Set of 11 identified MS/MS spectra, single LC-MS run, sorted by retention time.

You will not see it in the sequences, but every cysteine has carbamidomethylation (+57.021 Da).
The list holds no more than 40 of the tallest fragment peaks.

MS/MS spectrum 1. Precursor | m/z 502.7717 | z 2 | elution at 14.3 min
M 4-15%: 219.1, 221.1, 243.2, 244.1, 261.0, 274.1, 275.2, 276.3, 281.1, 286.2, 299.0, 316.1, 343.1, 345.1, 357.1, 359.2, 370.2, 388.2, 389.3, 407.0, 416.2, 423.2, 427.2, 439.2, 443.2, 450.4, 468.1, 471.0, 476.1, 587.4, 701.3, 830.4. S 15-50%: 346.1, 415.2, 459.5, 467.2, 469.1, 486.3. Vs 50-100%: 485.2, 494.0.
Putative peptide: SSENAQLKK
Reliability: 99%
Formula: C41H73N13O16
Explained intensity: 22%
Cleavages seen: 5 of 8
From protein: Spore crust protein CgeA (cgeA, P42089)
Precursor neutral mass: 1003.529 Da
Annotation:
mz,ion
275.2,y2
388.2,y3
587.4,y5
701.3,y6
830.4,y7
370.2,y3-H2O
286.2,b3-H2O
494.0,parent-H2O^2+

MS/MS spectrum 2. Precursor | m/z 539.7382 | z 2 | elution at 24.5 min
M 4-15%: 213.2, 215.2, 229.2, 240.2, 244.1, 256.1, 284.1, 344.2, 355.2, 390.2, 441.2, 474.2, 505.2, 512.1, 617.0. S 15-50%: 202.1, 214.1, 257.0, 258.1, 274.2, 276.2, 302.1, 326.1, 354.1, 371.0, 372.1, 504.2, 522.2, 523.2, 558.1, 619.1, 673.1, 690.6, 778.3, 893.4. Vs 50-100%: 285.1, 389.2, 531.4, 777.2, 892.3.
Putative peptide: WDSADDIEK
Reliability: 99%
Formula: C46H67N11O19
Explained intensity: 50%
Cleavages seen: 6 of 8
From protein: Uncharacterized lipoprotein YdeJ (ydeJ, P96667)
Precursor neutral mass: 1077.462 Da
Annotation:
mz,ion
276.2,y2
504.2,y4
619.1,y5
690.6,y6
777.2,y7
892.3,y8
302.1,b2
284.1,b2-H2O
371.0,b3-H2O
274.2,a2
389.2,y3 or b3
505.2,y4 isotope
778.3,y7 isotope
893.4,y8 isotope

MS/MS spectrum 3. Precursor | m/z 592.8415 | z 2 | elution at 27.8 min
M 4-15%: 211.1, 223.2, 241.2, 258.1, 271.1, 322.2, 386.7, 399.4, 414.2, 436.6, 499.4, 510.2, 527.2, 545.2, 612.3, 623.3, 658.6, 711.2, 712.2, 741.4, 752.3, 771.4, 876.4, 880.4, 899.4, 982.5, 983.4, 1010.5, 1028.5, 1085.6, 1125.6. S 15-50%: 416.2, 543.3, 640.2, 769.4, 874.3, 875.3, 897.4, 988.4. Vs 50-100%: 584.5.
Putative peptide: REQLIEQIR
Reliability: 99%
Formula: C50H89N17O16
Explained intensity: 43%
Cleavages seen: 8 of 8
From protein: Spore coat protein W (cotW, Q08310)
Precursor neutral mass: 1183.668 Da
Annotation:
mz,ion
416.2,y3
545.2,y4
771.4,y6
386.7,y6^2+
899.4,y7
1028.5,y8
414.2,b3
527.2,b4
640.2,b5
769.4,b6
897.4,b7
1010.5,b8
271.1,y2-NH3
510.2,b4-NH3
623.3,b5-NH3
752.3,b6-NH3
880.4,b7-NH3
258.1,a2
612.3,a5
741.4,a6
982.5,a8

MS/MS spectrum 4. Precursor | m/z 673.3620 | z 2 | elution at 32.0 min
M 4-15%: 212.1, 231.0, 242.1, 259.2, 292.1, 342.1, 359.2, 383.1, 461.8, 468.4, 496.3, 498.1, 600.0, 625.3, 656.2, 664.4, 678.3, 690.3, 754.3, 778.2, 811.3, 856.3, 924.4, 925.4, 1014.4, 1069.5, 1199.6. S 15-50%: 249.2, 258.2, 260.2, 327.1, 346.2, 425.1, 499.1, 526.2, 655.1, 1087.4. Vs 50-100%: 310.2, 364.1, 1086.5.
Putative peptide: RLLIEEGCDIK
Reliability: 99%
Formula: C57H100N16O19S
Explained intensity: 35%
Cleavages seen: 7 of 10
From protein: Succinate--CoA ligase [ADP-forming] subunit beta (sucC, P80886)
Precursor neutral mass: 1344.709 Da
Annotation:
mz,ion
260.2,y2
383.1,b3
496.3,b4
625.3,b5
754.3,b6
811.3,b7
1086.5,b9
1199.6,b10
1069.5,b9-NH3
468.4,a4
242.1,a2 or y2-H2O
664.4,parent-H2O^2+
1087.4,b9 isotope

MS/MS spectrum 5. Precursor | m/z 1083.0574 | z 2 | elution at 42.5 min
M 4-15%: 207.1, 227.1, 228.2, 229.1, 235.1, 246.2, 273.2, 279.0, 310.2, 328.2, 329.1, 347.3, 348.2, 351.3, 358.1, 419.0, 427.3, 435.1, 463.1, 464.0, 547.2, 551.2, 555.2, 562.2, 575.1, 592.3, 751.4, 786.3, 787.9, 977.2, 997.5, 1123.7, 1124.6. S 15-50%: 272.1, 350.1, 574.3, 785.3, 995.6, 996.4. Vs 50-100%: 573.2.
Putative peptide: AYDLESYTVKPLPDPETVK
Reliability: 99%
Formula: C99H153N21O33
Explained intensity: 56%
Cleavages seen: 10 of 18
From protein: Polyketide synthase PksR (pksR, O31784)
Precursor neutral mass: 2164.100 Da
Annotation:
mz,ion
246.2,y2
347.3,y3
573.2,y5
785.3,y7
995.6,y9
1123.7,y10
562.2,y10^2+
235.1,b2
350.1,b3
463.1,b4
592.3,b5
229.1,y2-NH3
555.2,y5-H2O
207.1,a2
435.1,a4
351.3,b3 isotope
786.3,y7 isotope

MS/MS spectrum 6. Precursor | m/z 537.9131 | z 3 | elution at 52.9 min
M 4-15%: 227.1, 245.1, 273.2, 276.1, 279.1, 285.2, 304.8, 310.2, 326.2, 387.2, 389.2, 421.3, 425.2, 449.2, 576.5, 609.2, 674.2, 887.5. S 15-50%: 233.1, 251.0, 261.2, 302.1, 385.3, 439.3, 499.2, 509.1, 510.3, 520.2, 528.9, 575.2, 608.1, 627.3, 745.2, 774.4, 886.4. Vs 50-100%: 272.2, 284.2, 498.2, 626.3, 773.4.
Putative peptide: DYDDVMQAVDEAIK
Reliability: 90%
Formula: C68H106N16O27S
Explained intensity: 18%
Cleavages seen: 7 of 13
From protein: Uncharacterized peptidase YuxL (yuxL, P39839)
Precursor neutral mass: 1610.717 Da
Annotation:
mz,ion
575.2,y5
674.2,y6
745.2,y7
279.1,b2
509.1,b4
608.1,b5
576.5,b10^2+
425.2,b7-H2O^2+
510.3,b9-H2O^2+
251.0,a2

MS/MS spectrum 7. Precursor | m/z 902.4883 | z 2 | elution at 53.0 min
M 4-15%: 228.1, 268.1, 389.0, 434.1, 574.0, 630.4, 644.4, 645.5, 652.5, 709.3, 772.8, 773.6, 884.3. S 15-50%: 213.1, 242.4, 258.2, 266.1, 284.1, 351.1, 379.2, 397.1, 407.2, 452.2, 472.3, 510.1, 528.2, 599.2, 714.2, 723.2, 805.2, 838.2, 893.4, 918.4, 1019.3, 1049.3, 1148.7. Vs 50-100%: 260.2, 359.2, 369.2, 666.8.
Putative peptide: EGPLMASVDRFEIVIK
Reliability: 99%
Formula: C81H134N20O24S
Explained intensity: 57%
Cleavages seen: 8 of 15
From protein: N-acetylcysteine deacetylase (scmP, P54955)
Precursor neutral mass: 1802.962 Da
Annotation:
mz,ion
260.2,y2
359.2,y3
472.3,y4
838.2,y15^2+
284.1,b3
397.1,b4
528.2,b5
599.2,b6
666.8,b12^2+
723.2,b13^2+
266.1,b3-H2O
379.2,b4-H2O
369.2,a4
510.1,y8^2+ or b5-H2O
893.4,parent-H2O^2+

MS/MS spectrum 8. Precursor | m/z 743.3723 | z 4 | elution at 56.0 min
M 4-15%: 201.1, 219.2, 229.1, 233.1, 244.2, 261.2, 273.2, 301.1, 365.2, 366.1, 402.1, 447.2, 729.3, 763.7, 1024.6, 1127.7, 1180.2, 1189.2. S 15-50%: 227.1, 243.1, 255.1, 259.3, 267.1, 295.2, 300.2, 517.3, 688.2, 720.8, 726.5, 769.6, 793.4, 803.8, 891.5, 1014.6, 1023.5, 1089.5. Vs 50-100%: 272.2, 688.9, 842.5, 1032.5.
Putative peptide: WLFFAENPSSADTYRETIIPDWRR
Reliability: 90%
Formula: C137H196N36O39
Explained intensity: 56%
Cleavages seen: 10 of 23
From protein: Putative ribosomal N-acetyltransferase YdaF (ydaF, P96579)
Precursor neutral mass: 2969.460 Da
Annotation:
mz,ion
517.3,y3
259.3,y3^2+
729.3,y5
365.2,y5^2+
842.5,y6
803.8,y12^2+
1032.5,y17^2+
1089.5,y18^2+
726.5,y18^3+
769.6,y19^3+
1189.2,y20^2+
793.4,y20^3+
300.2,b2
447.2,b3
1180.2,y20-H2O^2+
272.2,a2
891.5,y22^3+ or b7-NH3

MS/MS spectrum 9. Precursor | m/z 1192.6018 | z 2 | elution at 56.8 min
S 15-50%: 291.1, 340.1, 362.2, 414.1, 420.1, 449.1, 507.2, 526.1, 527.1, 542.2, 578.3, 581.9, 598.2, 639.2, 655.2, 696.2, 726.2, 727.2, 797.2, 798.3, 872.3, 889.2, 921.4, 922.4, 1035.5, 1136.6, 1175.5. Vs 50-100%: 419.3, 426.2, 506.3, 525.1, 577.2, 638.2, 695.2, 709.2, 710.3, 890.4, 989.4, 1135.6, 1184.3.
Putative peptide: RFDYLPEITPELLGYAGSAGSK
Reliability: 90%
Formula: C109H166N26O34
Explained intensity: 31%
Cleavages seen: 11 of 21
From protein: Glutamate 5-kinase 1 (proB, P39820)
Precursor neutral mass: 2383.189 Da
Annotation:
mz,ion
291.1,y3
362.2,y4
449.1,y5
506.3,y6
577.2,y7
797.2,y9
419.3,b3
581.9,b4
695.2,b5
921.4,b7
1135.6,b9
798.3,y9 isotope
1136.6,b9 isotope

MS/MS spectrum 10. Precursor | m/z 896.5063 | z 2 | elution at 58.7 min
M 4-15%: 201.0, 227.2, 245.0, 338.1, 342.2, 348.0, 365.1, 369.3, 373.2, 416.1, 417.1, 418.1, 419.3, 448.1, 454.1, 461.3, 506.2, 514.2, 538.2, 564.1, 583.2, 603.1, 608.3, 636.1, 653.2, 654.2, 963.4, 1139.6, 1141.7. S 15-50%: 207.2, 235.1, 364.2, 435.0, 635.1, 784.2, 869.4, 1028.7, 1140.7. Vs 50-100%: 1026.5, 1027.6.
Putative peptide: SFEAFAIPTIIGEIKR
Reliability: 90%
Formula: C84H134N20O23
Explained intensity: 37%
Cleavages seen: 6 of 15
From protein: RNA polymerase sigma-B factor (sigB, P06574)
Precursor neutral mass: 1790.998 Da
Annotation:
mz,ion
416.1,y3
1026.5,y9
1139.6,y10
235.1,b2
364.2,b3
435.0,b4
653.2,b6
417.1,b4-H2O
564.1,b5-H2O
635.1,b6-H2O
207.2,a2

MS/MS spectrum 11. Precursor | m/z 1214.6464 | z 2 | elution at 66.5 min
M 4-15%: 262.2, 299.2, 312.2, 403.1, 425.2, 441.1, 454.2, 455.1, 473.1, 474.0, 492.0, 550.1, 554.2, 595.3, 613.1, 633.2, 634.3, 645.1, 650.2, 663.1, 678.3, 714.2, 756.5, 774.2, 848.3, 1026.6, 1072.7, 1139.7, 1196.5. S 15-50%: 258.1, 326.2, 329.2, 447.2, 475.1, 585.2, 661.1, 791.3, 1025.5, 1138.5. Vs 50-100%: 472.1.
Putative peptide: QEAYWLGQLGGSLPTLELPLDK
Reliability: 99%
Formula: C112H174N26O34
Explained intensity: 72%
Cleavages seen: 12 of 21
From protein: Plipastatin synthase subunit B (ppsB, P39846)
Precursor neutral mass: 2427.278 Da
Annotation:
mz,ion
262.2,y2
472.1,y4
585.2,y5
714.2,y6
1025.5,y9
1138.5,y10
258.1,b2
329.2,b3
492.0,b4
678.3,b5
791.3,b6
848.3,b7
454.2,y4-H2O
312.2,b3-NH3
474.0,b4-H2O
475.1,b4-NH3
661.1,b5-NH3
774.2,b6-NH3
650.2,a5
473.1,y4 isotope
1026.6,y9 isotope
1139.7,y10 isotope

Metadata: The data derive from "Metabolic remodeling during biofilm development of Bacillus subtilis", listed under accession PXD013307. The sample material stems from Bacillus subtilis subsp. subtilis NCIB 3610 = ATCC 6051 = DSM 10. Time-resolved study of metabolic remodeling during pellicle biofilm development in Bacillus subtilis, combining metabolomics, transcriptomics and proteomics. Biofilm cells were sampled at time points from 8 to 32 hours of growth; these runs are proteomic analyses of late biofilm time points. The proteins underwent trypsin digestion. Fragmented by HCD. Fragment masses are of low resolution, good to about 0.5 m/z.